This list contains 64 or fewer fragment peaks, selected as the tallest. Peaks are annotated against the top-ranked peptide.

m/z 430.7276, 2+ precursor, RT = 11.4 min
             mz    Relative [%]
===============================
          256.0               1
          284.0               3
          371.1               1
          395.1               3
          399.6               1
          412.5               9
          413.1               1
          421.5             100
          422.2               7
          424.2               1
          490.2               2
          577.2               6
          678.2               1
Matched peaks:
284.0	y2
490.2	b5
577.2	b6
421.5	prec-18^2
Assignment: SSTLTSHK 0.90
Molecular formula: C35H61N11O14
Precursor error: +0.8 ppm
Explained intensity: 81%
Protein match: Zinc finger protein 429 (ZNF429, Q86V71)
Residues: 325-332
Order not shown by the fragments: S1-T5, H7-K8

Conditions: The sample was prepared from Homo sapiens. The proteins underwent trypsin digestion. These spectra were measured on LTQ Orbitrap Velos. Fragment m/z values are accurate only to about 0.5.